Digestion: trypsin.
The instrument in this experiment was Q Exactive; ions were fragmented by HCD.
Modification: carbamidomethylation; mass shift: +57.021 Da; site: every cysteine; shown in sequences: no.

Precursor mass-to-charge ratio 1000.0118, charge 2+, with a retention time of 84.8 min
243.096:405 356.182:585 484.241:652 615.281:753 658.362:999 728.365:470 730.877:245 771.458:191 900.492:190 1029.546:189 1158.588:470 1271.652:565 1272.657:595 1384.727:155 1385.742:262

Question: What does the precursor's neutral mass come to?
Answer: From (m/z − 1.00728) × 2 we get 1998.009 Da.

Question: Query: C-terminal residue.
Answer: R (arginine).

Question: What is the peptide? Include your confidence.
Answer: (+42.01)-AELQMLLEEEIPSGK(+114.04)R
Confidence in the match: 0.99

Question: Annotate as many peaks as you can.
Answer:
mz,ion
658.36,y(5)
615.28,b(5)
484.24,b(4)
1272.66,y(10) isotope
356.18,b(3)
1271.65,y(10)
1158.59,y(9)
728.37,b(6)
243.10,b(2)
1385.74,y(11) isotope
771.46,y(6)
900.49,y(7)
1029.55,y(8)
1384.73,y(11)

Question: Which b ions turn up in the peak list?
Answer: b2, b3, b4, b5 and b6.